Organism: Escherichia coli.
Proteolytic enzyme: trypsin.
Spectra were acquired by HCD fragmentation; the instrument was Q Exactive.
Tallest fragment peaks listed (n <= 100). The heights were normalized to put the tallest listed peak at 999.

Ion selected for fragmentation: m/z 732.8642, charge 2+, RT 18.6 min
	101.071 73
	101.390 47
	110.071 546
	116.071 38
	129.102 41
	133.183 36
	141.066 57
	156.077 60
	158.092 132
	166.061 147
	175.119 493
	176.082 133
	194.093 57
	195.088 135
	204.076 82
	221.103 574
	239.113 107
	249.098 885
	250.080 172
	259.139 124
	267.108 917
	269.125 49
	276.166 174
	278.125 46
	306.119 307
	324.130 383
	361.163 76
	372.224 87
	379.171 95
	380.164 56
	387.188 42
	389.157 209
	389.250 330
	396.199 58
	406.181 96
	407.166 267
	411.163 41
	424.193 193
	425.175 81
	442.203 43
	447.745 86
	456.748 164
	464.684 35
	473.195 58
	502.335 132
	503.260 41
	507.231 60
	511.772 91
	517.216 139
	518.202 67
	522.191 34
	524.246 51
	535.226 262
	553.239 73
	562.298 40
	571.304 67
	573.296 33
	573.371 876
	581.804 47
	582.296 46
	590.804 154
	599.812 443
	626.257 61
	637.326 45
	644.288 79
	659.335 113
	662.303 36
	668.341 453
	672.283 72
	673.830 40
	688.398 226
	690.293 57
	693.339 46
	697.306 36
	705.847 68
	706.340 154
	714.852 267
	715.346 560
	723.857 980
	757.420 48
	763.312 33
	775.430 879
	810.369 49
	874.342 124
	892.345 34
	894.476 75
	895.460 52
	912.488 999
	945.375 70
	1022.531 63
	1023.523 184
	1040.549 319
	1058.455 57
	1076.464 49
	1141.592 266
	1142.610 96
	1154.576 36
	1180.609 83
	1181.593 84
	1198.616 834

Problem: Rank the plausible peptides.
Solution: EHGTQHSDAILTR
Estimated probability: 99%

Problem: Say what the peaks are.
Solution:
101.07	immonium Q
110.07	immonium H
158.09	y(1)-NH3
175.12	y(1)
195.09	int HG
239.11	a(2)
249.10	b(2)-H2O
259.14	y(2)-NH3
267.11	b(2)
276.17	y(2)
306.12	b(3)-H2O
324.13	b(3)
372.22	y(3)-NH3
380.16	b(7)-H2O^2
387.19	int SDAI
389.25	y(3)
407.17	b(4)-H2O
411.16	int HSDA
424.19	int HGTQ
425.18	b(4)
447.75	y(8)-H2O^2
456.75	y(8)^2
473.20	b(9)-H2O^2
502.34	y(4)
511.77	y(9)-H2O^2
535.23	b(5)-H2O
553.24	b(5)
562.30	y(10)-H2O^2
571.30	y(10)^2
573.37	y(5)
590.80	y(11)-H2O^2
599.81	y(11)^2
659.34	y(12)-H2O^2
662.30	a(6)
668.34	y(12)^2
672.28	b(6)-H2O
688.40	y(6)
690.29	b(6)
723.86	prec-H2O^2
757.42	y(7)-H2O
775.43	y(7)
874.34	b(8)-H2O
892.35	b(8)
894.48	y(8)-H2O
895.46	y(8)-NH3
912.49	y(8)
945.38	b(9)-H2O
1022.53	y(9)-H2O
1023.52	y(9)-NH3
1040.55	y(9)
1058.46	b(10)-H2O
1141.59	y(10)
1180.61	y(11)-H2O
1181.59	y(11)-NH3
1198.62	y(11)